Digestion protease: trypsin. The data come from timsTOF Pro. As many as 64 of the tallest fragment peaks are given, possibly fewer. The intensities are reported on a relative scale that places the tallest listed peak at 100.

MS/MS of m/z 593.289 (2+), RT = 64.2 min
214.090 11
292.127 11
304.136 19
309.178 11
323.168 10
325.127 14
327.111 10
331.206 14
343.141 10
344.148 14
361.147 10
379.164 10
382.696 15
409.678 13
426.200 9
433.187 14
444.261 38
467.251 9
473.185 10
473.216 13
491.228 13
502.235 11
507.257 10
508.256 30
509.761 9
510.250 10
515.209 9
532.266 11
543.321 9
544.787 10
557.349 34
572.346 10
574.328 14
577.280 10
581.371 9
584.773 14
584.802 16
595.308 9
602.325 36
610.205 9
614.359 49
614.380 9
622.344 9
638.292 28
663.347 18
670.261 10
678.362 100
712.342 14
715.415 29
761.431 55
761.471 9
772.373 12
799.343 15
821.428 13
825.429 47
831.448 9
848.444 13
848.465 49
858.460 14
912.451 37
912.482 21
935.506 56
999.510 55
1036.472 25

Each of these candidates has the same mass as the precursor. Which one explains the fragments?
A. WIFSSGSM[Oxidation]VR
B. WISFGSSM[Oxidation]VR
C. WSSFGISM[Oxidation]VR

Answer: C, WSSFGISM[Oxidation]VR. b and y ions matched: 2 for A, 2 for B and 6 for C.

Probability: 99%
Fragment annotation:
508.256,y4
678.362,y6
825.429,y7
912.451,y8
999.510,y9
361.147,b3
491.228,y4-NH3
614.359,y6-CH4SO
761.431,y7-CH4SO
848.465,y8-CH4SO
343.141,b3-H2O
584.773,prec-NH3++
292.127,SFG internal
379.164,SSFG internal